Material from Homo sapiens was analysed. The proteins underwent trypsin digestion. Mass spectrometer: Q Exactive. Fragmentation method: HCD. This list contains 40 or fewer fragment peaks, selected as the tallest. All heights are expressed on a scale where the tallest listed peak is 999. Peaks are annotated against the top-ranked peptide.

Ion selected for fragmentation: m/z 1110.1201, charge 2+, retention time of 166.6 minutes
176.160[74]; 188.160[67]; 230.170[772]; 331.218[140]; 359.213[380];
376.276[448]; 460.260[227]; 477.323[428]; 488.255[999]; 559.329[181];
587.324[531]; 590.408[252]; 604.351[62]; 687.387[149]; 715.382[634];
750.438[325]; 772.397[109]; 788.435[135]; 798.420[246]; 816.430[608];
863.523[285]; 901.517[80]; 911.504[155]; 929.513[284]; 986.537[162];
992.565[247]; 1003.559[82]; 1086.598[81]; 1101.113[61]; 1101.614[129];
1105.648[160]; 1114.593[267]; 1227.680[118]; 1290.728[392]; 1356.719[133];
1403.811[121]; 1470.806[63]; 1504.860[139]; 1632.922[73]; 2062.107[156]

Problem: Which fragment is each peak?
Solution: tag ion at 230.170; a_1 at 331.218; b_1 at 359.213; y_1 at 376.276; a_2 at 460.260; y_2 at 477.323; b_2 at 488.255; a_3 at 559.329; b_3 at 587.324; y_3 at 590.408; a_4 at 687.387; b_4 at 715.382; y_4 at 750.438; a_5 at 788.435; b_5-H2O at 798.420; b_5 at 816.430; y_5 at 863.523; a_6 at 901.517; b_6-H2O at 911.504; b_6 at 929.513; b_7 at 986.537; y_6 at 992.565; a_8 at 1086.598; precursor-H2O²⁺ at 1101.113; precursor-NH3²⁺ at 1101.614; y_7 at 1105.648; b_8 at 1114.593; b_9 at 1227.680; y_9 at 1290.728; b_10 at 1356.719; y_10 at 1403.811; y_11 at 1504.860; y_12 at 1632.922

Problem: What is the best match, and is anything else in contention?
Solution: [TMT6plex]-EEVQTIGQIELC[Carbamidomethyl]LTK[TMT6plex]
P(correct): 99%

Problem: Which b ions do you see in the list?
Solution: b1, b2, b3, b4, b5, b6, b7, b8, b9 and b10.

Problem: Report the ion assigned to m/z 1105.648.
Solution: The peak at m/z 1105.648 comes from y_7, that is, the last 7 residues (IELCLTK), charge 1+.

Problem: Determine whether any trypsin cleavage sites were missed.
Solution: No.